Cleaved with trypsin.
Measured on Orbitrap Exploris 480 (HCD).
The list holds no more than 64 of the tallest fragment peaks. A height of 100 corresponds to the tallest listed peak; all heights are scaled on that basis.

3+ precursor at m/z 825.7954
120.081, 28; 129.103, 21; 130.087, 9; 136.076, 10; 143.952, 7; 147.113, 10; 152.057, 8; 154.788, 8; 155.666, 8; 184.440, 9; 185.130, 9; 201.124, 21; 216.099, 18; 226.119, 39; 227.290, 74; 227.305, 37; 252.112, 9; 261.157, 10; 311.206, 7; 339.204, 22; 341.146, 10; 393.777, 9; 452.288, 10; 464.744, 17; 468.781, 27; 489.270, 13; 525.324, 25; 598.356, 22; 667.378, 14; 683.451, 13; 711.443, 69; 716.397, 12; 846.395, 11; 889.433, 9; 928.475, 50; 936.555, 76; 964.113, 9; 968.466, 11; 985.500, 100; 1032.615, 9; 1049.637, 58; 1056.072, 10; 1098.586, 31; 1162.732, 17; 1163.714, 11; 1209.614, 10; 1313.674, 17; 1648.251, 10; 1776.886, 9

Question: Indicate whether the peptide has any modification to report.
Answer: No, nothing to report.

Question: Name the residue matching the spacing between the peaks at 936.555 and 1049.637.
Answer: The peaks are 113.082 apart, matching leucine or isoleucine (L/I) with residue mass 113.084.

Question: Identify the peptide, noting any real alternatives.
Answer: KLQDILPQIISQLGPDNLDNLK 99%

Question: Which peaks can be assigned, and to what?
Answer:
ion	m/z
y1-H2O	129.103
y1-NH3	130.087
y1	147.113
IS internal	201.124
SQ internal	216.099
PQ internal	226.119
LPQ internal	339.204
ILPQ internal	452.288
y8++	464.744
b8++	468.781
y4	489.270
b9++	525.324
b5	598.356
PQIISQ internal	667.378
a6	683.451
b6	711.443
y6	716.397
y8	928.475
b8	936.555
y9-NH3	968.466
y9	985.500
b9-NH3	1032.615
b9	1049.637
y10	1098.586
b10	1162.732
y11-NH3	1209.614
y12	1313.674